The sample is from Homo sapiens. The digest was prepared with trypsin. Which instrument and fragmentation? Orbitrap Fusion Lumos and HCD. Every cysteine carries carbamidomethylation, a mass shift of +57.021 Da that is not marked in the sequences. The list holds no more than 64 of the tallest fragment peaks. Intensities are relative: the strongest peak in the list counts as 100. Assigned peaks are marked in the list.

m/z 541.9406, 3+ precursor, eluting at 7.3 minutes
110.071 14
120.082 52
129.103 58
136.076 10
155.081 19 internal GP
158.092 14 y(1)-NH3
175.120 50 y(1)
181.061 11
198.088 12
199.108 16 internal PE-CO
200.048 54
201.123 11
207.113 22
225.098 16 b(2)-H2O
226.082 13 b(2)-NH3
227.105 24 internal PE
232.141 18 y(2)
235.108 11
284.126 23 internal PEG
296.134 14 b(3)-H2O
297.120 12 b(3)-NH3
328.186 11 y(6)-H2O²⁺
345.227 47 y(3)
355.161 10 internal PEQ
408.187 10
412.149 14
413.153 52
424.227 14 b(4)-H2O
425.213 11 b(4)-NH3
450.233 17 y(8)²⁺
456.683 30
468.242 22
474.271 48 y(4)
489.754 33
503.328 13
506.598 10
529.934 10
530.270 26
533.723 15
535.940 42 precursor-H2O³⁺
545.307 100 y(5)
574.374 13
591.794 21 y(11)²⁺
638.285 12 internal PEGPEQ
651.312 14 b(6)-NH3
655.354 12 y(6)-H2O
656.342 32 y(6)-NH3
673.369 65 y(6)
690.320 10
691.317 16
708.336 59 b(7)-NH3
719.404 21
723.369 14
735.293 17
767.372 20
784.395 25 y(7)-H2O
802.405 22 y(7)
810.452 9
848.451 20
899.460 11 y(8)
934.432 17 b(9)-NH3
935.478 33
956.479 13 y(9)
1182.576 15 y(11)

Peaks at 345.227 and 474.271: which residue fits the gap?
A difference of 129.044 is observed; it matches glutamate (E), residue mass 129.043.

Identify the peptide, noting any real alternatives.
QNAKPEGPEQAELGR [99%]

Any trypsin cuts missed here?
Missed sites: 0.

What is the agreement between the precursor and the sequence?
-0.8 ppm, based on a calculated m/z of 541.9410.

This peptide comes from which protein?
B-cell lymphoma 6 protein (BCL6, P41182), residues 388 to 402.

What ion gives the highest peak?
mz=545.307; ion=y(5); description=the last 5 residues (AELGR), charge 1+